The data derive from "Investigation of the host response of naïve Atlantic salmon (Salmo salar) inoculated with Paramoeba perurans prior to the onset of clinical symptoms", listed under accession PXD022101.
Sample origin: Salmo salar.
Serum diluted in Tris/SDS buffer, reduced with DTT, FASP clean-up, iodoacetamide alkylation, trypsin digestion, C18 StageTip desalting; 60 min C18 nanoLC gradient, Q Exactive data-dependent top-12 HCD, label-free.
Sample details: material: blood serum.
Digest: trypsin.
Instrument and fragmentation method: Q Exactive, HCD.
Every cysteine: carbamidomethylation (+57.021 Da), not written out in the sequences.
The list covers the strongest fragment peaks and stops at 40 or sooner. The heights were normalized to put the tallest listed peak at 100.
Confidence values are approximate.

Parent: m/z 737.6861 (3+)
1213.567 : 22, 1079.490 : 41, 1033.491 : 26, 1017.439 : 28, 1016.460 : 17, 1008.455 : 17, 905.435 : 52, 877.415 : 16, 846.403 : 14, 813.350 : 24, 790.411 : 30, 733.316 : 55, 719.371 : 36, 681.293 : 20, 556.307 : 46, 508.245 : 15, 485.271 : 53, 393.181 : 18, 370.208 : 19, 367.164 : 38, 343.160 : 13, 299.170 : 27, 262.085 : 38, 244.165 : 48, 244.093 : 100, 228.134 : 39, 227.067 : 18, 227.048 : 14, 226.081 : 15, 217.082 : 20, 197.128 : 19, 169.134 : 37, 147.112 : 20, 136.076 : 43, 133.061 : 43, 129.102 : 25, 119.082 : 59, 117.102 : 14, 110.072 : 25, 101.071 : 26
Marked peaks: 147.112 -> y1; 244.165 -> y2; 485.271 -> y5; 556.307 -> y6; 719.371 -> y7; 790.411 -> y8; 905.435 -> y9; 1033.491 -> y10; 244.093 -> b2; 343.160 -> b3; 681.293 -> b6; 877.415 -> b8; 1008.455 -> b9; 1079.490 -> b10; 129.102 -> y1-H2O; 1016.460 -> y10-NH3; 508.245 -> y10-H2O^2+; 226.081 -> b2-H2O; 227.067 -> b2-NH3; 169.134 -> PV-CO internal; 197.128 -> PV internal; 228.134 -> QV internal; 299.170 -> AVQ internal; 101.071 -> immonium Q; 110.072 -> immonium H; 136.076 -> immonium Y
Top candidate: DQVNSHPVMAVQDAYAGPSPK 99%
Modified residues: none
Chemical formula: C95H147N27O32S
Calculated mass: 2210.0426 Da
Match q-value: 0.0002
Observed mass: 2210.036 Da
Stretches of unproven order: D1-Q2, N4-H6, P7-V8, G17-S19